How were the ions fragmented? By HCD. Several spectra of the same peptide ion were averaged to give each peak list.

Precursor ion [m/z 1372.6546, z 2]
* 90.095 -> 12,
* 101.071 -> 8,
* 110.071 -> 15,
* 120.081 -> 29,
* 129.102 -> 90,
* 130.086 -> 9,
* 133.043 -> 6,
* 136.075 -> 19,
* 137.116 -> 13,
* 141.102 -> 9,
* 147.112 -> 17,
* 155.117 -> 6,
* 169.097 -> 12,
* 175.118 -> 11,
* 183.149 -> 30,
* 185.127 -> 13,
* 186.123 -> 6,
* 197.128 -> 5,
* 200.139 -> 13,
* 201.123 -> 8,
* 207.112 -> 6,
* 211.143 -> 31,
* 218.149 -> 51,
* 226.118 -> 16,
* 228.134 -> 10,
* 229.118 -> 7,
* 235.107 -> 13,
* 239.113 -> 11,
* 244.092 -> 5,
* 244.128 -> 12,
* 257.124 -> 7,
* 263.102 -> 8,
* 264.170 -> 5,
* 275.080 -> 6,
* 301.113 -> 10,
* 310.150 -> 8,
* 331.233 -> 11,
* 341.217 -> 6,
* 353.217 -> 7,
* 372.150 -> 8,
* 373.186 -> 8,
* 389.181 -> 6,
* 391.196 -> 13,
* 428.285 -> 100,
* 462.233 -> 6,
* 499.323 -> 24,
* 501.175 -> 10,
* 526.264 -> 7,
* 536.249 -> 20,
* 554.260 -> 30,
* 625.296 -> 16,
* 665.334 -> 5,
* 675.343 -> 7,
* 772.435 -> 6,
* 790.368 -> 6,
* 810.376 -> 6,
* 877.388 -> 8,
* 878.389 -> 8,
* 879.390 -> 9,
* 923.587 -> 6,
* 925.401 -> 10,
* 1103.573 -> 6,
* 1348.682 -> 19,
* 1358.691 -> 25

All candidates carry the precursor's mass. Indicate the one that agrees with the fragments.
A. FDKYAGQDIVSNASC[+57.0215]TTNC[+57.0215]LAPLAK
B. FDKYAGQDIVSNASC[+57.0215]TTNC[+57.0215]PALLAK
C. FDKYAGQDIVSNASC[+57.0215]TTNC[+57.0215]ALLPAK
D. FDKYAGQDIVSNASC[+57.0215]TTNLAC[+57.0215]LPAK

A
Matched fragment ions of the b and y series: 13 for A, 11 for B, 11 for C and 11 for D.

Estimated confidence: confident
Ions assigned: 428.285 (y4) | 129.102 (y1-H2O) | 218.149 (y2) | 211.143 (int(PL)) | 183.149 (int(PL-CO)) | 554.260 (b4) | 120.081 (immonium F) | 499.323 (y5) | 536.249 (b4-H2O) | 136.075 (immonium Y) | 147.112 (y1) | 625.296 (b5) | 235.107 (a2) | 200.139 (y2-H2O) | 391.196 (b3) | 185.127 (int(LA)) | 169.097 (int(AP)) | 244.128 (int(DK)) | 331.233 (y3) | 301.113 (int(GQD)) | 925.401 (b8) | 141.102 (int(AP-CO)) | 130.086 (y1-NH3) | 879.390 (b16^2) | 372.150 (int(AGQD)) | 101.071 (immonium Q) | 373.186 (b3-H2O) | 201.123 (y2-NH3) | 263.102 (b2) | 257.124 (int(AGQ)) | 353.217 (int(APLA)) | 526.264 (a4) | 229.118 (int(DI)) | 133.043 (immonium C(cam)) | 810.376 (b7) | 772.435 (y7) | 275.080 (int(NC[+57.0215])) | 244.092 (int(QD))